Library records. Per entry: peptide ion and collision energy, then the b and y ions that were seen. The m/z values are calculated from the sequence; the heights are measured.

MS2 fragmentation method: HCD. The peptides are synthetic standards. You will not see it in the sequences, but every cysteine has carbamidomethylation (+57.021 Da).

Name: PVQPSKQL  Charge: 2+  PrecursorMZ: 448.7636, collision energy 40
> (132.102,150) = y1+
> (197.128,999) = b2+
> (260.160,180) = y2+
> (286.674,20) = y5++
> (319.187,20) = b6++
> (325.187,490) = b3+
> (388.255,240) = y3+
> (422.240,30) = b4+
> (475.287,130) = y4+
> (509.272,30) = b5+
> (572.340,400) = y5+
> (637.367,40) = b6+
> (799.467,10) = y7+

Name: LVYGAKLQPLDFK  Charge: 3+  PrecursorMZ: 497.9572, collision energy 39
> (147.113,440) = y1+
> (213.160,300) = b2+
> (294.181,999) = y2+
> (409.208,250) = y3+
> (494.795,50) = y8++
> (504.282,20) = b5+
> (522.292,60) = y4+
> (530.313,20) = y9++
> (558.824,80) = y10++
> (619.345,639) = y5+
> (632.377,20) = b6+
> (640.356,110) = y11++
> (747.404,50) = y6+
> (860.488,140) = y7+
> (988.583,50) = y8+
> (1059.620,20) = y9+
> (1116.641,40) = y10+

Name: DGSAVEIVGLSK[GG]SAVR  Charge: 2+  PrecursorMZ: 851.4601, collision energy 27
> (175.119,50) = y1+
> (260.088,60) = b3+
> (274.187,30) = y2+
> (331.125,180) = b4+
> (345.224,30) = y3+
> (430.193,180) = b5+
> (432.257,80) = y4+
> (515.804,20) = y9++
> (559.236,280) = b6+
> (572.346,20) = y10++
> (636.867,40) = y11++
> (672.320,210) = b7+
> (674.394,90) = y5+
> (686.401,50) = y12++
> (721.920,20) = y13++
> (761.426,320) = y6+
> (765.436,10) = y14++
> (771.388,100) = b8+
> (828.410,70) = b9+
> (874.510,150) = y7+
> (931.532,999) = y8+
> (941.494,30) = b10+
> (1030.600,729) = y9+
> (1143.684,330) = y10+
> (1272.727,420) = y11+
> (1371.795,70) = y12+

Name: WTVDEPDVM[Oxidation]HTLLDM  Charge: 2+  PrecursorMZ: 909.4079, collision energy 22
> (150.058,40) = y1+
> (265.085,140) = y2+
> (288.134,320) = b2+
> (378.169,130) = y3+
> (387.203,50) = b3+
> (491.253,70) = y4+
> (502.230,310) = b4+
> (594.275,40) = y10++
> (631.272,739) = b5+
> (720.827,110) = b12++
> (728.325,749) = b6+
> (729.360,50) = y6+
> (765.844,170) = y13++
> (777.369,330) = b13++
> (834.882,340) = b14++
> (843.352,999) = b7+
> (876.395,70) = y7+
> (975.464,60) = y8+
> (1187.543,639) = y10+
> (1316.586,120) = y11+
> (1431.613,180) = y12+
> (1440.646,60) = b12+
> (1530.682,80) = y13+

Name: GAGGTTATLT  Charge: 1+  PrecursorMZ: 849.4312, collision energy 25
> (344.156,88) = b5+
> (445.204,123) = b6+
> (506.282,140) = y5+
> (516.241,438) = b7+
> (617.289,491) = b8+
> (721.373,105) = y8+
> (730.373,999) = b9+